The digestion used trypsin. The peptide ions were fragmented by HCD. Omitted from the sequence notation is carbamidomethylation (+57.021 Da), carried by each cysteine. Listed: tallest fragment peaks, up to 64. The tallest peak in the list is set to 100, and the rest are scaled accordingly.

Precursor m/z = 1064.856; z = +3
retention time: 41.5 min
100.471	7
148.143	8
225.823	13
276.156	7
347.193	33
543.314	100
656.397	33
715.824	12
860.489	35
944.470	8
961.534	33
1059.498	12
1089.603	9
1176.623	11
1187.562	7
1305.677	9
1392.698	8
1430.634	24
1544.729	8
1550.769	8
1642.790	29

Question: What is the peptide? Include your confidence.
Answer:
  TTEELDRVDQNELVSASESQTGFLPVAEK [99%]

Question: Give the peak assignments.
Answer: 276.156 = y2; 347.193 = y3; 543.314 = y5; 656.397 = y6; 715.824 = b12²⁺; 860.489 = y8; 944.470 = b8; 961.534 = y9; 1059.498 = b9; 1089.603 = y10; 1176.623 = y11; 1187.562 = b10; 1305.677 = y12; 1392.698 = y13; 1430.634 = b12; 1550.769 = y15; 1642.790 = b14

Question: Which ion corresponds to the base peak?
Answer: The peak at m/z 543.314 is the ion y5, which here means the last 5 residues (PVAEK), charge 1+.

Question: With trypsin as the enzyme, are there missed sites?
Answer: Cleavage was missed after R7, for a total of 1.